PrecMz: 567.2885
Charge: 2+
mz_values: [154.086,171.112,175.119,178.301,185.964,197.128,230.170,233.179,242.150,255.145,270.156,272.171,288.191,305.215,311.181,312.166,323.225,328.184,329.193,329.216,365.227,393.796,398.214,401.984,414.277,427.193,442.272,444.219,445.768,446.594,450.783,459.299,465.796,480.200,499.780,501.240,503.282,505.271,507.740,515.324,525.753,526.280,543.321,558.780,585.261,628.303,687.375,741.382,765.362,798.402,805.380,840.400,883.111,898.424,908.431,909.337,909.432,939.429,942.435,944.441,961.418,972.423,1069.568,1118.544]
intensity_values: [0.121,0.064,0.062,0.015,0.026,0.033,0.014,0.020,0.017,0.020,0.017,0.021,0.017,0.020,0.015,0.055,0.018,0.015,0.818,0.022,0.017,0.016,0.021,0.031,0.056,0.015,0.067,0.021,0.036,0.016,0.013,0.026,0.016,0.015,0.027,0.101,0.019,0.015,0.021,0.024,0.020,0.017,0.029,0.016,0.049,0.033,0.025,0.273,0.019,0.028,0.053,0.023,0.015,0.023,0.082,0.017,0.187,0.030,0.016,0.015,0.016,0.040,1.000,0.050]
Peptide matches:
* [TMTpro]-HTM[Oxidation]DGPR (0.99)
Modified residues: a TMTpro tag on the N-terminus and oxidation on M3 | Calculated monoisotopic mass: 1132.5620 Da | Mass error: +0.4 ppm | Bonds covered: 6 of 6 | Precursor neutral mass: 1132.562 Da
Explained peaks: 175.119 y1 | 272.171 y2 | 329.193 y3 | 444.219 y4 | 442.272 b1 | 543.321 b2 | 805.380 b4 | 255.145 y2-17 | 311.181 y3-18 | 312.166 y3-17 | 427.193 y4-17 | 628.303 y6-64 | 741.382 b4-64 | 798.402 b5-64 | 414.277 a1 | 515.324 a2 | 305.215 cleaved tag

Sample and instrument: The sample comes from Mus musculus. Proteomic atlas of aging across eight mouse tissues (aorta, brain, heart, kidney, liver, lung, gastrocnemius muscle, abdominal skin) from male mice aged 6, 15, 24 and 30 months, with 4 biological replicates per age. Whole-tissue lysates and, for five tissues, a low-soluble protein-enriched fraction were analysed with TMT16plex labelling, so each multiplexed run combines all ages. Conditions of this sample: strain: C57BL/6J; genotype: wild type; mixed in run: ages 6, 15, 24 and 30 months. Proteolysis was carried out with trypsin. Spectra from Orbitrap Fusion Lumos.